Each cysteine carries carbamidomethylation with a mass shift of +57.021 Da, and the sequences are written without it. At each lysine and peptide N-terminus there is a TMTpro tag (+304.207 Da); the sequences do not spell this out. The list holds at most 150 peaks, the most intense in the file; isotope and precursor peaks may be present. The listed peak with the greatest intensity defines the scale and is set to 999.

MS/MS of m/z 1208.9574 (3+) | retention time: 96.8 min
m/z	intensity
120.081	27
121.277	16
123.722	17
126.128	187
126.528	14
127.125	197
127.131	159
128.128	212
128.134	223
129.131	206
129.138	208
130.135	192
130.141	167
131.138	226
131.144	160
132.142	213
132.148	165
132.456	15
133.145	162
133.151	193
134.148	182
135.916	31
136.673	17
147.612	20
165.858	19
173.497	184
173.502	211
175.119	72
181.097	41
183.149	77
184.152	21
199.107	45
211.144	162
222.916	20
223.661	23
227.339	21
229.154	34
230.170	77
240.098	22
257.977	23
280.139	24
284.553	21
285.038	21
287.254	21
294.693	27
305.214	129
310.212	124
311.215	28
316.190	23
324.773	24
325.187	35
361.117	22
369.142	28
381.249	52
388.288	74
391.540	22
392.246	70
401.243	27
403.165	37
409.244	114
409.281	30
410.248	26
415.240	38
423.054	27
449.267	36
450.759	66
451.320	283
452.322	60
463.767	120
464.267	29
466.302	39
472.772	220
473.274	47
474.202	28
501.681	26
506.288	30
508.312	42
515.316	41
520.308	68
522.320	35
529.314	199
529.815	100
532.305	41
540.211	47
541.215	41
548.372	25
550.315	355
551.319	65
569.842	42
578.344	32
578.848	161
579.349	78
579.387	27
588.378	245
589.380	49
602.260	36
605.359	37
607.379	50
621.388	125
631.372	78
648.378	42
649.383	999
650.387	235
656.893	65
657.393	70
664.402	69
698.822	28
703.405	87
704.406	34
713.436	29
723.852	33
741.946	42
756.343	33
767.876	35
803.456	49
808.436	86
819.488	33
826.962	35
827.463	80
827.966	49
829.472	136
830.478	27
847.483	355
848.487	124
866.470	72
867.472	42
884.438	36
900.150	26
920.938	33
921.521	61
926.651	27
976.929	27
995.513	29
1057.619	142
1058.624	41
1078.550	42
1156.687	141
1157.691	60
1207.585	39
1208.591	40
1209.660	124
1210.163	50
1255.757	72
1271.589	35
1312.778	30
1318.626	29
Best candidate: SGTVPTPLVVGLGAACELAQQEM[Oxidation]EYDHK [confident, 99%]
Chemical formula: C145[13C]14H256N36[15N]4O51S2
Intensity explained: 68%
Cleavages seen: 16 of 27
Protein's organism: Rattus norvegicus
Stretches of unproven order: P5-T6, P7-L8, L12-C16, E17-Q21, E22-M23
Interpreted peaks: reporter = 126.128, reporter = 127.125, reporter = 127.131, reporter = 128.128, reporter = 128.134, reporter = 129.131, reporter = 129.138, reporter = 130.135, reporter = 130.141, reporter = 131.138, reporter = 131.144, reporter = 132.142, reporter = 132.148, reporter = 133.145, reporter = 133.151, reporter = 134.148, internal PT-H2O = 181.097, internal PL-CO = 183.149, internal PL-CO isotope = 184.152, internal PT = 199.107, internal PL = 211.144, y2²⁺ = 294.693, tag ion = 305.214, internal PLV = 310.212, internal PLV isotope = 311.215, internal ACE = 361.117, b1 = 392.246, internal CEL = 403.165, internal PTPL = 409.244, internal PLVV = 409.281, internal PTPL isotope = 410.248, b2 = 449.267, y1 = 451.320, y1 isotope = 452.322, internal PLVVG = 466.302, internal ACEL = 474.202, internal PTPLV = 508.312, a3 = 522.320, b3-H2O = 532.305, b3 = 550.315, b3 isotope = 551.319, internal PLVVGL = 579.387, y2 = 588.378, y2 isotope = 589.380, internal PTPLVV = 607.379, a4 = 621.388, b4-H2O = 631.372, b4 = 649.383, b4 isotope = 650.387, y3 = 703.405, y3 isotope = 704.406, a6 = 819.488, b6-H2O = 829.472, b6-H2O isotope = 830.478, b6 = 847.483, b6 isotope = 848.487, y4 = 866.470, y4 isotope = 867.472, y12²⁺ = 920.938, y5 = 995.513, b8 = 1057.619, b8 isotope = 1058.624, y6-CH4SO = 1078.550, b9 = 1156.687, b9 isotope = 1157.691, y7-CH4SO = 1207.585, y7-CH4SO isotope = 1208.591, b10 = 1255.757, y7 = 1271.589, b11 = 1312.778

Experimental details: Sampled organism(s): Rattus norvegicus. Sample conditions: material: whole brain. The digesting enzyme was trypsin. The instrument was Orbitrap Fusion, and the fragmentation method was HCD.